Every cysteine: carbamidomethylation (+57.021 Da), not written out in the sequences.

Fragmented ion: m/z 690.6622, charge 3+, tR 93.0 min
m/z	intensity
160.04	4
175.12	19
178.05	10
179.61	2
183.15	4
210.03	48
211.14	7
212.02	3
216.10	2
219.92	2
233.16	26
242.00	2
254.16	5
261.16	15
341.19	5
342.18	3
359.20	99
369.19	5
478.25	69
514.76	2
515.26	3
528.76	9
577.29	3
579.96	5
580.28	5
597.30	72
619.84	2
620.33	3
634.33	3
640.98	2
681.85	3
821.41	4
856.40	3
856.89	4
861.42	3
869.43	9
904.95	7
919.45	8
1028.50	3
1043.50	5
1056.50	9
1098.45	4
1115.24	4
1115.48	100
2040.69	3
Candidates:
- RYFETTMADPRDLDPSR - toss-up
Fragment annotation:
y1 175.12
int PR 254.16
y3-H2O 341.19
y3-NH3 342.18
y3 359.20
int DPR 369.19
y8²⁺ 478.25
int PRDLD 597.30
b9-NH3 1098.45
b9 1115.48

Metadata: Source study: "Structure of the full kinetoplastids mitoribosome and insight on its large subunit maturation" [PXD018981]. Species listed for the study: Leishmania tarentolae and Trypanosoma cruzi cruzi. Proteolytic enzyme: trypsin. MS/MS on Q Exactive, fragmentation by HCD.